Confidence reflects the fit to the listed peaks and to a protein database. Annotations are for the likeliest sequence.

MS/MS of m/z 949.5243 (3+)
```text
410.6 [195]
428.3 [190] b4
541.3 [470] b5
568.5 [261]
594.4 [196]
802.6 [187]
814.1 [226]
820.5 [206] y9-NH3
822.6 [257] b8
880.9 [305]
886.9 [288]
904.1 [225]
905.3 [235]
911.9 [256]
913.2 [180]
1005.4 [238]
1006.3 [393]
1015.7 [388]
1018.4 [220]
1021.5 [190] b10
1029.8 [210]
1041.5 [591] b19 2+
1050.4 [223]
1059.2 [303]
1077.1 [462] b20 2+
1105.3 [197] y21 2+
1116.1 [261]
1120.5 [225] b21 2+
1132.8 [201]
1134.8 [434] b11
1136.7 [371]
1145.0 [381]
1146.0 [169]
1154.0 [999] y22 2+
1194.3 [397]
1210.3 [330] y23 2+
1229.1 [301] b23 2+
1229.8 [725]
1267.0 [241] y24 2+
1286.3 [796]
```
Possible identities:
1. DAKLLPAIKAIPNMKEYLAASFALSNG (secure)
Molecular formula: C130H212N32O37S
Precursor error: +3.5 ppm
Intensity explained: 39%
Backbone bonds with an ion: 11 of 26
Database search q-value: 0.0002
Taxon: Schizosaccharomyces pombe

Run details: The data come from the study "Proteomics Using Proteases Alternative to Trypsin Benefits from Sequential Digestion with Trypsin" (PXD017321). In terms of species, the sample is from Schizosaccharomyces pombe OY26. Sample details: strain: oy26; material: whole cell lysate; extract: in-gel digest with AspN. Protease for the digest: Asp-N. Instrument: LTQ Orbitrap Elite, CID. Fragments were measured at unit resolution, so match them within 0.5 m/z.